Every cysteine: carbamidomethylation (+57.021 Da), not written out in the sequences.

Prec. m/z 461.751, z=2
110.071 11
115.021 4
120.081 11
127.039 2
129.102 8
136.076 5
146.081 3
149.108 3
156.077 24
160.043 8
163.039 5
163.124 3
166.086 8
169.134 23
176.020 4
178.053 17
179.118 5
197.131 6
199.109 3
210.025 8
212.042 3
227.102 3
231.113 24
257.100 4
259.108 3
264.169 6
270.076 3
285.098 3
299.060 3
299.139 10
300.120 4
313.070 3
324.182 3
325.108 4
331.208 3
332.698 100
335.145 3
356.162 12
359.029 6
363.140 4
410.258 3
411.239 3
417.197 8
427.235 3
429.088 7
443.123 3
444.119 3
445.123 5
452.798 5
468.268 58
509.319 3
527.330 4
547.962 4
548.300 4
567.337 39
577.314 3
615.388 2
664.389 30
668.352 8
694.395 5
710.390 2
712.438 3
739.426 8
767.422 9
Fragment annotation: 110.071 imm(H) | 120.081 imm(F) | 156.077 y1 | 169.134 int. PV-CO | 197.131 int. PV | 231.113 a2 | 259.108 b2 | 324.182 y6-NH3++ | 332.698 y6++ | 356.162 b3 | 468.268 y4 | 509.319 int. PVGRV | 567.337 y5 | 664.389 y6 | 668.352 b6 | 739.426 a7 | 767.422 b7
Sequence: [Gln->pyro-Glu]-QFPVGRVH
Probability: 0.99
Formula: C43H63N13O10; Explained intensity: 63%; Cleavages seen: 5 of 7

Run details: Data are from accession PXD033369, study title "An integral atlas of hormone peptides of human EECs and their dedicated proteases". Origin (species): Homo sapiens. Conditions of this sample: genotype: CPE knockout. No protease digestion was performed before the peptides were measured. The experiment used Orbitrap Exploris 480 as its mass spectrometer.